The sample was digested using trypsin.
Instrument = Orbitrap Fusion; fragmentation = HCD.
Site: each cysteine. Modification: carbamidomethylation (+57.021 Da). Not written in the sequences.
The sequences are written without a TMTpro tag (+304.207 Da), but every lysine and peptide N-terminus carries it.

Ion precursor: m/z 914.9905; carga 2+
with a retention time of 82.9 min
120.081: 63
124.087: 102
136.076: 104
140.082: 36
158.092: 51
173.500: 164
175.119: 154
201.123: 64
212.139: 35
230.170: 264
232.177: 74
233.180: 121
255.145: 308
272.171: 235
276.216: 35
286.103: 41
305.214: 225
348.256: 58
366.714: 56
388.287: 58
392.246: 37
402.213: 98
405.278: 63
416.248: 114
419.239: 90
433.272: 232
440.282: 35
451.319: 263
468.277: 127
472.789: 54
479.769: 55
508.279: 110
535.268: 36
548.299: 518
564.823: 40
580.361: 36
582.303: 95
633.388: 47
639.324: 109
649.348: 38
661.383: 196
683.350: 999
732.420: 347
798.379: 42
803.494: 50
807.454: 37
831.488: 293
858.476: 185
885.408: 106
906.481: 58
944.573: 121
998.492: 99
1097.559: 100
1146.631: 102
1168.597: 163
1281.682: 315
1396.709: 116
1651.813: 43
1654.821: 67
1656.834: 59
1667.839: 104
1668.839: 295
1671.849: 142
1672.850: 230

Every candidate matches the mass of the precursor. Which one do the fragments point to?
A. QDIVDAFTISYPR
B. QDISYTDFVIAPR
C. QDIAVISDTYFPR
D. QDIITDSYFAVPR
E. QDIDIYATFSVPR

Choose C, QDIAVISDTYFPR. b and y ions matched: 9 for A, 8 for B, 19 for C, 8 for D and 8 for E.

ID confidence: 99%
Assigned peaks: 175.119 = y1 | 272.171 = y2 | 419.239 = y3 | 582.303 = y4 | 683.350 = y5 | 798.379 = y6 | 885.408 = y7 | 998.492 = y8 | 1097.559 = y9 | 1168.597 = y10 | 1281.682 = y11 | 1396.709 = y12 | 433.272 = b1 | 548.299 = b2 | 661.383 = b3 | 732.420 = b4 | 831.488 = b5 | 944.573 = b6 | 1146.631 = b8 | 158.092 = y1-NH3 | 255.145 = y2-NH3 | 402.213 = y3-NH3 | 405.278 = a1 | 633.388 = a3 | 803.494 = a5 | 906.481 = prec-NH3(2+) | 201.123 = int IS | 120.081 = immonium F | 136.076 = immonium Y | 305.214 = whole tag